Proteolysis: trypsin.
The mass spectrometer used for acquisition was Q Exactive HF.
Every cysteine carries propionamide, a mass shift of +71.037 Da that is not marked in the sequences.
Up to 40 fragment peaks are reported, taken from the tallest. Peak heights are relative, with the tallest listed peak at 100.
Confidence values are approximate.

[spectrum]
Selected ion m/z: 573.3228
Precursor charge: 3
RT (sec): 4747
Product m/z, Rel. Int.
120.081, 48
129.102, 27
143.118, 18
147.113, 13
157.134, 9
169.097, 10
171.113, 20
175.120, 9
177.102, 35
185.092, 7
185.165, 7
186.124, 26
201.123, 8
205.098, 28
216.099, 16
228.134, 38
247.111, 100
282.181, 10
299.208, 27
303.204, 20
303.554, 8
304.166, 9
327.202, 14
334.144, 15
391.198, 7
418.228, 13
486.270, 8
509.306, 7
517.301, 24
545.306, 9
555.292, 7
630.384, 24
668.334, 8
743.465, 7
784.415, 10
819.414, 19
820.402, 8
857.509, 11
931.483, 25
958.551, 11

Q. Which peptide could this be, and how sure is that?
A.
1) GFVSQQLTNLLVN[Deamidated]GVK (confident)

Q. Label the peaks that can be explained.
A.
- Imm-F, 120.081
- a2, 177.102
- b2, 205.098
- y1-H2O, 129.102
- y5, 517.301
- y6, 630.384
- y3, 303.204
- y4, 418.228
- y1, 147.113
- y8, 857.509
- y9, 958.551
- b3, 304.166
- y7, 743.465
- b4, 391.198

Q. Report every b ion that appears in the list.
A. b2, b3 and b4.

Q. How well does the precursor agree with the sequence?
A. Calculated m/z 573.3210 implies an error of +3.2 ppm.

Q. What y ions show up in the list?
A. y1, y3, y4, y5, y6, y7, y8 and y9.